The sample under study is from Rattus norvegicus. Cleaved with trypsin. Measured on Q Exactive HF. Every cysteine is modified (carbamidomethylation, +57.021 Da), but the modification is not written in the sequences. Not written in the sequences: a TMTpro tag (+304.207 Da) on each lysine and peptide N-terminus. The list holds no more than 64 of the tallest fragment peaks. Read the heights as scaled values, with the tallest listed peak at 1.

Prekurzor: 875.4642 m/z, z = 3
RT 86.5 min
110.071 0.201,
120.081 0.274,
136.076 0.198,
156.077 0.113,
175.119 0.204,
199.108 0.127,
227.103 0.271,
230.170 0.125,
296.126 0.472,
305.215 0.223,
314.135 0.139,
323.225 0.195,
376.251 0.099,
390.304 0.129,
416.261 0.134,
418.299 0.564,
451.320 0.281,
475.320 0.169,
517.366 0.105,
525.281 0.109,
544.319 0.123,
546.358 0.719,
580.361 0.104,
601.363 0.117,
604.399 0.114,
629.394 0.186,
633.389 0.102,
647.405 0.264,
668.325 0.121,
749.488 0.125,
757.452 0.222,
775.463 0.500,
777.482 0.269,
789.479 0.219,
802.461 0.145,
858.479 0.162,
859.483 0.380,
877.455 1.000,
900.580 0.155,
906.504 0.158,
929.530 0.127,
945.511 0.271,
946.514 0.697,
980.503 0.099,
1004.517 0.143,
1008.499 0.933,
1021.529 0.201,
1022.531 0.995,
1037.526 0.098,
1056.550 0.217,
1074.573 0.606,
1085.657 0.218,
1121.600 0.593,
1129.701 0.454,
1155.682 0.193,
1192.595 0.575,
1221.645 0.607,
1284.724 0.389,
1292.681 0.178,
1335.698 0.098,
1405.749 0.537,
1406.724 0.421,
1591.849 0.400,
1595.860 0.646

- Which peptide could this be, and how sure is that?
  IQTQMDVVNAFQSGGSIQGALR [99%]

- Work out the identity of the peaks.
  b2 546.36, b1 418.30, b4 775.46, imm. F 120.08, y10 945.51, b3 647.41, whole tag 305.22, b4-H2O 757.45, y11-NH3 1056.55, y1 175.12, b6 1021.53, b3-H2O 629.39, y9 858.48, b5 906.50, y4 416.26, a1 390.30, y5 544.32

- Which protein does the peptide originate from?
  Isoform D of Plasma membrane calcium-transporting ATPase 1 (Atp2b1, P11505-1), residues 1114 to 1135; the same sequence is also encoded elsewhere (other genes: 4).

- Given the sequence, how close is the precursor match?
  The calculated m/z is 875.4644, so the error is -0.2 ppm.

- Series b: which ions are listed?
  b1, b2, b3, b4, b5 and b6.

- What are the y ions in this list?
  y1, y4, y5, y9 and y10.